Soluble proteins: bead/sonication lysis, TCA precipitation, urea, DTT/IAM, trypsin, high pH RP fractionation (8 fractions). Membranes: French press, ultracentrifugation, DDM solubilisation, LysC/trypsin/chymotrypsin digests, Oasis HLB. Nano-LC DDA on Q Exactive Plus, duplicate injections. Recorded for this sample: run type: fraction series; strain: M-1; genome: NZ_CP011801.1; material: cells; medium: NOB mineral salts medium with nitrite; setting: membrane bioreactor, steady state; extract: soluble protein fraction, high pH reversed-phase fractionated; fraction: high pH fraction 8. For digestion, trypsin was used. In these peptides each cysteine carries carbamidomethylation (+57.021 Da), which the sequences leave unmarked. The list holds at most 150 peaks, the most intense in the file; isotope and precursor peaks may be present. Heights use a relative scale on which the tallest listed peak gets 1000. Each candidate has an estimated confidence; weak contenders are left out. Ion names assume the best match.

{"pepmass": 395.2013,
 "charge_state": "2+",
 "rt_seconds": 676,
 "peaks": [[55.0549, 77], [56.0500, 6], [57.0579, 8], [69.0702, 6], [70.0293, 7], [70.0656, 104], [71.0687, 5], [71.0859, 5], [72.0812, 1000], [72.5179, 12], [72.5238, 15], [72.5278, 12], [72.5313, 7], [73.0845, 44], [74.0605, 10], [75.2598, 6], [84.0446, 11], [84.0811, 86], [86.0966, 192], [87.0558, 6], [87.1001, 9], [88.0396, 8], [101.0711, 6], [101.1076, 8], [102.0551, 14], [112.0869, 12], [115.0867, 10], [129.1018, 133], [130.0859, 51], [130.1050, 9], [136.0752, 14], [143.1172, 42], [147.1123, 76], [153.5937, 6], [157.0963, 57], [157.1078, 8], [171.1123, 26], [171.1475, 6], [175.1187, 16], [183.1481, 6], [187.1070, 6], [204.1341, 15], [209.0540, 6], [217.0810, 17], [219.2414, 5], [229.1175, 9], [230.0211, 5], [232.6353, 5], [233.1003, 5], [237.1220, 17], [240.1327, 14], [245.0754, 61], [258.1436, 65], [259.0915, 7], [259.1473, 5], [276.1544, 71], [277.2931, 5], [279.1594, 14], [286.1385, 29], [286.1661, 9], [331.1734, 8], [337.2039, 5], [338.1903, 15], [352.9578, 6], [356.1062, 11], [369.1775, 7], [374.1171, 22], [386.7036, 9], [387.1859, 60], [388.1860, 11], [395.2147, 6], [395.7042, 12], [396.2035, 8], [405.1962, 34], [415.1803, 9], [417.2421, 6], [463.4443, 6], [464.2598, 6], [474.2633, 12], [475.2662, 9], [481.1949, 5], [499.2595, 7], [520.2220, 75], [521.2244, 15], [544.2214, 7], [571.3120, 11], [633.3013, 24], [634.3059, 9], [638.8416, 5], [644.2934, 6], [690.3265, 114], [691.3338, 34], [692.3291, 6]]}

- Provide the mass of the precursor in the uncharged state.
  It is 788.388 Da, since (m/z − 1.00728) × 2 gives that value.

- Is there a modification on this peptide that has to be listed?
  No, there is none to report.

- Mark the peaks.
  147.11 = y1, 276.15 = y2, 405.20 = y3, 520.22 = y4, 633.30 = y5, 690.33 = y6, 157.10 = b2, 130.09 = y1-NH3, 258.14 = y2-H2O, 387.19 = y3-H2O, 129.10 = a2, 143.12 = GI-CO internal, 171.11 = GI internal, 217.08 = DE-CO internal, 229.12 = ID internal, 245.08 = DE internal, 259.09 = EE internal, 286.14 = GID internal, 356.11 = DEE-H2O internal, 374.12 = DEE internal, 415.18 = GIDE internal, 72.08 = imm. V, 84.04 = imm. E-H2O, 84.08 = imm. K-NH3, 86.10 = imm. L/I, 88.04 = imm. D, 101.11 = imm. K, 102.06 = imm. E, 87.10 = imm. L/I 13C, 130.11 = a2 13C, 259.15 = y2-H2O 13C, 388.19 = y3-H2O 13C, 521.22 = y4 13C, 634.31 = y5 13C, 691.33 = y6 13C

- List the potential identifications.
  - VGIDEEK 99%

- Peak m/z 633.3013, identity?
  The ion y5 accounts for m/z 633.3013: the last 5 residues (IDEEK), charge 1+.

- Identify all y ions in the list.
  y1, y2, y3, y4, y5 and y6.

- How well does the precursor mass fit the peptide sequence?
  The calculated m/z comes out at 395.2031, for an error of -4.5 ppm.

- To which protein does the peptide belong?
  Transcription termination/antitermination protein NusA (nusA, A0A0K2GIS2), residues 295 to 301.